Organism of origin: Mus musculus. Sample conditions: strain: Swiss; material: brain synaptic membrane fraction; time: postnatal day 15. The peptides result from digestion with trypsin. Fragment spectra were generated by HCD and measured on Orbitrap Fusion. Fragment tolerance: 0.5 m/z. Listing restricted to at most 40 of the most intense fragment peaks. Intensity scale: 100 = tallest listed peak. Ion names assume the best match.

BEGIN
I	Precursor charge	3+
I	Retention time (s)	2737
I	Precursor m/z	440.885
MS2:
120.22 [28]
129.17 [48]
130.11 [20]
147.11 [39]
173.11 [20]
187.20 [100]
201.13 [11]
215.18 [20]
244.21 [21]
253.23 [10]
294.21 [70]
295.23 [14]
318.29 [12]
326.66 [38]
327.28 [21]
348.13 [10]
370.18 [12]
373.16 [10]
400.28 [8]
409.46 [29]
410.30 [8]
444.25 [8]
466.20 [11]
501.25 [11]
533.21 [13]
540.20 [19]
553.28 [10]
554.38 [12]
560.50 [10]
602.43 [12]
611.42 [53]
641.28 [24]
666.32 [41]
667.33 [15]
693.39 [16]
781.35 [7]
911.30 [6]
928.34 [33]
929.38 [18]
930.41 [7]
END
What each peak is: y1 +K 147.11, y2 +F 294.21, y4 +MD 540.20, y5 +T 641.28, y8²⁺ +RYF 554.38, y9²⁺ +N 611.42, b3 +VNR 370.18, b4 +Y 533.21, b6 +FT 781.35, y1-H2O 129.17, y9-H2O²⁺ 602.43, immonium F 120.22
Putative peptide: VNRYFTMDFK
Certainty: firm, 99%
Formula: C61H89N15O16S
Monoisotopic mass: 1319.6332 Da
Matched intensity: 38%
Cleavages seen: 8 of 9
Source protein: Pituitary adenylate cyclase-activating polypeptide type I receptor (Adcyap1r1, P70205)
Location: 448-457
Taxon: Mus musculus
Order not shown by the fragments: M7-D8